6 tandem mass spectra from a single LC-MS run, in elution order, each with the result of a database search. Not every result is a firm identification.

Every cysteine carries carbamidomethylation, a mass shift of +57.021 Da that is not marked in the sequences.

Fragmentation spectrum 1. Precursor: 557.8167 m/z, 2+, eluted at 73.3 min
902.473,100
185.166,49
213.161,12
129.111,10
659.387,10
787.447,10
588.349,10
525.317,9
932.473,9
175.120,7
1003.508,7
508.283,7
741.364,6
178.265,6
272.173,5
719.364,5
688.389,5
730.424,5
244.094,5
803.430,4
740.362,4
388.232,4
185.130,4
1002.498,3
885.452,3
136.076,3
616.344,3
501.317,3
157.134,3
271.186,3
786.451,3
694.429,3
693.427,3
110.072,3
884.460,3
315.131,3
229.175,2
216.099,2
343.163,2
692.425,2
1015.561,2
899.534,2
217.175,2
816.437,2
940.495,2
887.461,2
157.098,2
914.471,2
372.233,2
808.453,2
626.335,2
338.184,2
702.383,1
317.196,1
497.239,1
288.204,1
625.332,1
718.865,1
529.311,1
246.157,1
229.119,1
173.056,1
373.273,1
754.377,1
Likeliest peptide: VIN(+0.98)GAASLAAAR [firm, 99%]
Modified residues: deamidation on N3 | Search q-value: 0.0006 | Protein: 3-methylmercaptopropionyl-CoA dehydrogenase (RHE_CH00905, Q2KBS0)
Fragment matches: y1 = 175.120, y2 = 246.157, y3 = 317.196, y4 = 388.232, y5 = 501.317, y6 = 588.349, y7 = 659.387, y8 = 730.424, y9 = 787.447, y10 = 902.473, y11 = 1015.561, y11^2+ = 508.283, b2 = 213.161, y10-18 = 884.460, y10-17 = 885.452, a2 = 185.166, int LA-28 = 157.134, int N(+0.98)G = 173.056, int LA = 185.130, int IN(+0.98) = 229.119, int N(+0.98)GA = 244.094, int N(+0.98)GAA = 315.131

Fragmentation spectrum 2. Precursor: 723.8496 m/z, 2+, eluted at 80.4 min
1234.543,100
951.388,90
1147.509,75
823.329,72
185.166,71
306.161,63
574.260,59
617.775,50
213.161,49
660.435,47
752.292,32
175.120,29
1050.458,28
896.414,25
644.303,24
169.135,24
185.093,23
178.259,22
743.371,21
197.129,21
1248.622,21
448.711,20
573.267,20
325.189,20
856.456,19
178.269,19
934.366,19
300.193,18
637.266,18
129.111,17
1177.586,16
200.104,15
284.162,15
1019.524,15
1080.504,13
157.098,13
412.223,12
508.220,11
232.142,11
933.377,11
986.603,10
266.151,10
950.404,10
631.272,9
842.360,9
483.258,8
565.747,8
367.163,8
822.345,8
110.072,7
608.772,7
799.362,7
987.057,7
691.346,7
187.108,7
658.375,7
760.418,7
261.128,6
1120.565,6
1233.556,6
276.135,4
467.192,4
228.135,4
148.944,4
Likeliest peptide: IVSPVQAN(+0.98)ESDMR [firm, 99%]
Modified residues: deamidation on N8 | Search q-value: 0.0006 | Protein: Uncharacterized protein (RHE_PD00077, Q8KL06)
Fragment matches: y1 = 175.120, y2 = 306.161, y4 = 508.220, y5 = 637.266, y6 = 752.292, y7 = 823.329, y8 = 951.388, y9 = 1050.458, y10 = 1147.509, y10^2+ = 574.260, y11 = 1234.543, y11^2+ = 617.775, b2 = 213.161, b3 = 300.193, y8-18 = 933.377, y8-17 = 934.366, y8-18^2+ = 467.192, y10-17^2+ = 565.747, y11-18^2+ = 608.772, a2 = 185.166, int SP-28 = 157.098, int PV-28 = 169.135, int SP = 185.093, int VS = 187.108, int PV = 197.129, int QA = 200.104, int VQ = 228.135, int VSP-18 = 266.151, int VSP = 284.162, int PVQ = 325.189, int SPVQ = 412.223

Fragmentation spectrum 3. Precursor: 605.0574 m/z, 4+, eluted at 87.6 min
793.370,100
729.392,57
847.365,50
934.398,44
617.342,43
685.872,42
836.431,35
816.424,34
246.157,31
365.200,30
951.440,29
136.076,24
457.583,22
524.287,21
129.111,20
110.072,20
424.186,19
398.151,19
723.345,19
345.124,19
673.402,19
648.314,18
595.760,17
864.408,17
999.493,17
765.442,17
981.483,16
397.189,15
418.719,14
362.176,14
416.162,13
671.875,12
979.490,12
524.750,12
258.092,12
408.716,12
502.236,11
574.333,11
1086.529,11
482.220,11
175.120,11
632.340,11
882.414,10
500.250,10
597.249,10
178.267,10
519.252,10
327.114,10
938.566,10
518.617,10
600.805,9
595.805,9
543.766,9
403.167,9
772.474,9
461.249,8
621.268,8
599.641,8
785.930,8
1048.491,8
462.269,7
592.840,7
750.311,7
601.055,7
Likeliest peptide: ANDRPRPVVLN(+0.98)HLSPEEMDAR [tentative, 45%]; alternatively AN(+0.98)DRPRPVVLNHLSPEEMDAR [tentative, 40%]
Same sequence; the site is what is uncertain.
Protein: Translation initiation factor IF-2 (infB, Q2KDZ5)
Fragment matches (top candidate): y1 = 175.120, y2 = 246.157, y5 = 621.268, y6 = 750.311, y7 = 847.365, y7^2+ = 424.186, y8 = 934.398, b11^2+ = 617.342, b12^2+ = 685.872, b12^3+ = 457.583, b14^2+ = 785.930, b14^3+ = 524.287, b19^2+ = 1086.529, prec-17^4+ = 600.805, Imm-H = 110.072, prec-17^4+ isotope = 601.055

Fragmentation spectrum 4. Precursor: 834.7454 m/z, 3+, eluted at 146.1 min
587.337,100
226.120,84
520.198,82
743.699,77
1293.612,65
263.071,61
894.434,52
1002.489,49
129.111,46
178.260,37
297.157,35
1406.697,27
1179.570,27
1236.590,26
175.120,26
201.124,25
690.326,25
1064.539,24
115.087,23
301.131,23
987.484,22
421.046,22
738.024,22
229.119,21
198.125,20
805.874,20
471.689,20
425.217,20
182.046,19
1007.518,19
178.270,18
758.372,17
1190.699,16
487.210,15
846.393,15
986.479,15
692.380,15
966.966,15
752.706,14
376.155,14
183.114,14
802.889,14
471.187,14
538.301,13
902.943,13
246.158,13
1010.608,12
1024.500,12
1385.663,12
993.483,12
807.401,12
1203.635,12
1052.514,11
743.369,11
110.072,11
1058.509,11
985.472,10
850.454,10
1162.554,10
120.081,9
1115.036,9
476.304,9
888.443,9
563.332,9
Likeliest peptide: YHWLSEGLESFVDSPHAAIEGR with an M+2 precursor [tentative, 60%]
Fragment matches: y1 = 175.120, y8 = 850.454, y10 = 1052.514, b2 = 301.131, b3 = 487.210, b8 = 986.479, Imm-H = 110.072, Imm-F = 120.081, b8 isotope = 987.484

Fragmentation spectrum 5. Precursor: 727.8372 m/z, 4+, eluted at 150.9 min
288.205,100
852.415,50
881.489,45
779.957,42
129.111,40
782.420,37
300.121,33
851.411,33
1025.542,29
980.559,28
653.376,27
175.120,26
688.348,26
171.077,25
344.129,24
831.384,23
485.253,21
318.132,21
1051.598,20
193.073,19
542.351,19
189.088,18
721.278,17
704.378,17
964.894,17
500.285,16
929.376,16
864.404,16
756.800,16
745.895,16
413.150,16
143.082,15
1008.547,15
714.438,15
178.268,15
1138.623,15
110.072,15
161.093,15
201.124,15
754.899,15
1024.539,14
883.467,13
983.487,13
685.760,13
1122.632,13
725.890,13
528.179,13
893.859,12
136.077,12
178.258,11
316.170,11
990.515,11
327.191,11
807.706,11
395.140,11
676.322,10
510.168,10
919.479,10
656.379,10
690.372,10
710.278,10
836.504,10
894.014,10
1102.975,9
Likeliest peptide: STQ(+0.98)VADGHDMDHYAADAAAVVEHLDLR [firm, 99%]
Modified residues: deamidation on Q3 | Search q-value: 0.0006 | Protein: Probable chloride peroxidase protein (RHE_CH02571, Q2K741)
Fragment matches: y1 = 175.120, y2 = 288.205, y5 = 653.376, y5^2+ = 327.191, y6 = 782.420, y7 = 881.489, y8 = 980.559, y9 = 1051.598, y10 = 1122.632, y13^2+ = 690.372, y14^2+ = 725.890, y22^3+ = 807.706, y23^3+ = 831.384, y24^3+ = 864.404, b2 = 189.088, b3 = 318.132, b17^2+ = 893.859, b18^2+ = 929.376, b19^2+ = 964.894, b2-18 = 171.077, b3-18 = 300.121, b13-17^2+ = 721.278, a2 = 161.093, int AA = 143.082, Imm-H = 110.072, Imm-Y = 136.077

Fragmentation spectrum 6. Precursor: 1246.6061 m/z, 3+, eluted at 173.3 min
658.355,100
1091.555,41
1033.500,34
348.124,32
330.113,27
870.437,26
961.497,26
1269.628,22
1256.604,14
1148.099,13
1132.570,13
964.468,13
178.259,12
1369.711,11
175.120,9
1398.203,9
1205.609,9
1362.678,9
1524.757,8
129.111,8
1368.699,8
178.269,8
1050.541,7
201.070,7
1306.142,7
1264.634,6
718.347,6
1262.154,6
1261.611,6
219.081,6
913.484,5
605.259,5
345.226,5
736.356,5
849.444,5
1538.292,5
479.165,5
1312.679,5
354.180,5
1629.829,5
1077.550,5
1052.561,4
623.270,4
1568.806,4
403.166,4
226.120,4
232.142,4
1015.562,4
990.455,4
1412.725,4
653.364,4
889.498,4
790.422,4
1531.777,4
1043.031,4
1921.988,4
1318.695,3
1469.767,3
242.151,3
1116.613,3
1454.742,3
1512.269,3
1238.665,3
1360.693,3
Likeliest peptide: MSEMPSSSYTLIDIPYPQQSLVHVYPDPSELGR with an M+1 precursor [firm, 99%]
Modified residues: none | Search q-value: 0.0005 | Protein: Acetolactate synthase II, large subunit protein (ilvG, Q2K690)
Fragment matches: y1 = 175.120, y2 = 232.142, y3 = 345.226, y6 = 658.355, y8 = 870.437, y9 = 1033.500, y10 = 1132.570, y11 = 1269.628, y12 = 1368.699, y14 = 1568.806, y17 = 1921.988, y17^2+ = 961.497, y18^2+ = 1043.031, y19^2+ = 1091.555, y20^2+ = 1148.099, y21^2+ = 1205.609, y22^2+ = 1262.154, y23^2+ = 1318.695, y29^2+ = 1629.829, b2 = 219.081, b3 = 348.124, b4 = 479.165, b2-18 = 201.070, b3-18 = 330.113, int PQ = 226.120, int PQQ = 354.180, int MPSS = 403.166, int PSSSYT = 623.270, int PQQSLV = 653.364, y12 isotope = 1369.711

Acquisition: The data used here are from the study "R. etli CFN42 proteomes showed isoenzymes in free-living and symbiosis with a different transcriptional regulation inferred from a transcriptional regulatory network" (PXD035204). Species: Rhizobium etli CFN 42. Sample conditions: strain: CFN42; material: bacteroids from root nodules; setting: symbiosis with Phaseolus vulgaris; time: 18 days post-inoculation. Peptides were produced with trypsin as the protease. Fragmentation was carried out by HCD, with LTQ as the instrument.